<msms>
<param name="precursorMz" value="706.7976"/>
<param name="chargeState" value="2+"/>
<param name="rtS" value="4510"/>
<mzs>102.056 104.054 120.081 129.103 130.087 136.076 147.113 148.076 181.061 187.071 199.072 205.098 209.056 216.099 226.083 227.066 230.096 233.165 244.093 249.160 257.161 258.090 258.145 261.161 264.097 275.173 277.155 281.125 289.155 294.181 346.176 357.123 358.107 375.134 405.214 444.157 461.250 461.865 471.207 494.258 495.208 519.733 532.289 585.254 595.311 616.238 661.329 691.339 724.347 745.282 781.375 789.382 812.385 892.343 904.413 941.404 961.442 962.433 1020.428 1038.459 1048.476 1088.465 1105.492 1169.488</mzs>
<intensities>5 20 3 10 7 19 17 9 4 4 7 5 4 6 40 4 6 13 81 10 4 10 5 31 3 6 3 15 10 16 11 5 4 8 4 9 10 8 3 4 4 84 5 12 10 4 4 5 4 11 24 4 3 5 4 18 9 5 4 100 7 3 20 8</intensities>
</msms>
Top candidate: ENMPC[Carbamidomethyl]GETAEFK
Conf.: near certain, 99%
Also possible: none close
Molecular formula: C58H89N15O22S2
Precursor mass error: +4.1 ppm
Share of listed intensity explained: 67%
Protein match: Oxidation resistance protein 1 (OXR1, Q8N573)
Residues: 467-478
Taxon: Homo sapiens
Observed mass: 1411.581 Da
Residues the ladder does not order: E1-N2, A9-E10
Peaks accounted for: 1038.459 (y9); 519.733 (y9^2+); 244.093 (b2); 226.083 (b2-H2O); 781.375 (y7); 104.054 (imm. M); 941.404 (y8); 147.113 (y1); 294.181 (y2); 585.254 (y10^2+); 595.311 (y5); 129.103 (y1-H2O); 258.090 (PC[Carbamidomethyl] internal); 444.157 (PC[Carbamidomethyl]GE internal); 375.134 (b3); 1169.488 (y10); 130.087 (y1-NH3); 216.099 (a2); 230.096 (PC[Carbamidomethyl]-CO internal); 357.123 (b3-H2O); 102.056 (a1); 187.071 (GE internal); 227.066 (b2-NH3); 405.214 (y3-H2O); 358.107 (b3-NH3); 724.347 (y6); 494.258 (y4); 616.238 (PC[Carbamidomethyl]GETA internal); 471.207 (y8^2+); 120.081 (imm. F); 277.155 (y2-NH3)

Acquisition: The specimen is from Homo sapiens. Sample details: material: colorectal tissue, microdissected cells (FFPE); clinical group: adenoma. Protease: trypsin. The data were collected using HCD fragmentation.